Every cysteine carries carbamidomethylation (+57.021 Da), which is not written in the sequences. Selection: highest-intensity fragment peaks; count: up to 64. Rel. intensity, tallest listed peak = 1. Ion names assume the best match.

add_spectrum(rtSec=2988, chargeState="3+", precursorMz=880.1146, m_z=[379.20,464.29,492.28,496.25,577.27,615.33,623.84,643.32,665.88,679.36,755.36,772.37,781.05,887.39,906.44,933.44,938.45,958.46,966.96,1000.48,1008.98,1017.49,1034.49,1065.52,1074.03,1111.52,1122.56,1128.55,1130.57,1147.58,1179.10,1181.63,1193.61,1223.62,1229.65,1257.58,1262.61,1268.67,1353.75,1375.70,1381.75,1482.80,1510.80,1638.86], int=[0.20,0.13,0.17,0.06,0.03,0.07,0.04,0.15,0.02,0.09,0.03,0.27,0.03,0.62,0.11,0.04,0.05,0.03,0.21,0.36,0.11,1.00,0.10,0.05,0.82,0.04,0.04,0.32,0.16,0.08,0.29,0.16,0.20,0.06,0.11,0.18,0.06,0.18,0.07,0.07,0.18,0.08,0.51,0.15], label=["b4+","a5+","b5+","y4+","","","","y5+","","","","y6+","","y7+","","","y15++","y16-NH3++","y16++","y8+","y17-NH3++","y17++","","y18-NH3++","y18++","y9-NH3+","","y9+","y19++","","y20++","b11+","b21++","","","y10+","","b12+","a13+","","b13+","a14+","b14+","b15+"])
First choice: [Gln->pyro-Glu]-QGIPLITGRFDSLEQLDEFSRSF
Certainty: 99%
Modifications: cyclisation to pyroglutamate on the N-terminus
Chemical formula: C119H180N30O38
Calculated monoisotopic mass: 2637.3075 Da
Error: +5.5 ppm
Share of listed intensity explained: 87%
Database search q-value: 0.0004
Protein: Cytochrome b559 subunit alpha (psbE, P56779)
Residues: 61-83
Protein's organism: Arabidopsis thaliana
Measured neutral mass: 2637.322 Da
Order not fixed by the main ion series: Q1-I3, R9-D11, S20-R21, S22-F23

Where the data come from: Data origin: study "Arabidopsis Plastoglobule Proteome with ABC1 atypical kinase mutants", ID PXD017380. organism=Arabidopsis thaliana. Recorded for this sample: strain: Col-0; time: 2.5 weeks growth; medium: soil, 16 hour photoperiod. The proteins underwent trypsin digestion. For these measurements the instrument was Q Exactive.